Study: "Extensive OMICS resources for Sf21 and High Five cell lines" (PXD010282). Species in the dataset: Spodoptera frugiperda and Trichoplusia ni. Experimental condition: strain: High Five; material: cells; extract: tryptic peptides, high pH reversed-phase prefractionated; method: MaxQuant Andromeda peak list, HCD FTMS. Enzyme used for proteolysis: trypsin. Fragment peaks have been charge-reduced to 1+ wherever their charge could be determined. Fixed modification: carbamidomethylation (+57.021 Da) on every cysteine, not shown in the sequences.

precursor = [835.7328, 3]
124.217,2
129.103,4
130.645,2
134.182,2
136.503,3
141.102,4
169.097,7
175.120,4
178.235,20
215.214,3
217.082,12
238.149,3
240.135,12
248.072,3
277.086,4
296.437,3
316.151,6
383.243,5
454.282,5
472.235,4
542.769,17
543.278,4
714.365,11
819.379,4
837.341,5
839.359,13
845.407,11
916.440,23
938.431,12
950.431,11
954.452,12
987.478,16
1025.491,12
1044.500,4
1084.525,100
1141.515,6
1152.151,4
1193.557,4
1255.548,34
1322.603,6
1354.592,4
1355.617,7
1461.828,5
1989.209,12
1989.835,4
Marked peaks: y1-18 = 129.103 | internal PA-28 = 141.102 | internal PA = 169.097 | internal PAA = 240.135 | internal M(+15.99)E = 277.086 | y3 = 383.243 | y4 = 454.282 | y10^2 = 542.769 | y6 = 714.365 | b8 = 837.341 | y7 = 845.407 | y8 = 916.440 | b9 = 950.431 | y9 = 987.478 | y10 = 1084.525 | b11 = 1193.557 | b12 = 1322.603
Sequence: AAM(+15.99)EEFAAIKDEVPAAMMEAHVK
Estimated probability: 0.99
Modifications: oxidation on M3
Molecular formula: C108H173N27O35S3
Calculated monoisotopic mass: 2504.1750 Da
Error: +0.6 ppm
Explained intensity: 55%
Cleavages seen: 11 of 22
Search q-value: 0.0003
Neutral mass: 2504.177 Da